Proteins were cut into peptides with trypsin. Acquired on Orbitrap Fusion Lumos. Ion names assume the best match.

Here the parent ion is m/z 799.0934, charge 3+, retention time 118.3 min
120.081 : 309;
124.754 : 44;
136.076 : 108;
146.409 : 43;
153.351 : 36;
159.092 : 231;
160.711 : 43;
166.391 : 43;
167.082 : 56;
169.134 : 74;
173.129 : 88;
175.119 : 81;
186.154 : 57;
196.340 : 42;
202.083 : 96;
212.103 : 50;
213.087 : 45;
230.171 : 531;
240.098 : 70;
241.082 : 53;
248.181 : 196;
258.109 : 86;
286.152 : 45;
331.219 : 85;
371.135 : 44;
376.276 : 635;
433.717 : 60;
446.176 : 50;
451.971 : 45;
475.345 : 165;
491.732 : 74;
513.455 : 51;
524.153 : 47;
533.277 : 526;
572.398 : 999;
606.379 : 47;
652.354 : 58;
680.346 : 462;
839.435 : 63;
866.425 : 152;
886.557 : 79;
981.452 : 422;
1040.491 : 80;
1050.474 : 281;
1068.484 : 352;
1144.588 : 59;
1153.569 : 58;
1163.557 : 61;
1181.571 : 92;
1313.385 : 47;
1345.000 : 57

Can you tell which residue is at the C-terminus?
K (lysine).

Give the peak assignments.
y(1) at 376.276 | y(2) at 475.345 | y(3) at 572.398 | y(6) at 886.557 | b(1) at 331.219 | b(3) at 533.277 | b(4) at 680.346 | b(5) at 866.425 | b(6) at 981.452 | b(7) at 1068.484 | b(8) at 1181.571 | b(7)-18 at 1050.474 | b(8)-18 at 1163.557 | a(4) at 652.354 | a(7) at 1040.491 | a(8) at 1153.569 | int(SN) at 202.083 | int(QE-18) at 240.098 | int(QE) at 258.109 | immonium F at 120.081 | immonium W at 159.092 | whole tag at 230.171

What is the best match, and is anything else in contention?
1) [+229.1629]-TSDFWDSLQEASNLPVK[+229.1629] (prob. 99%)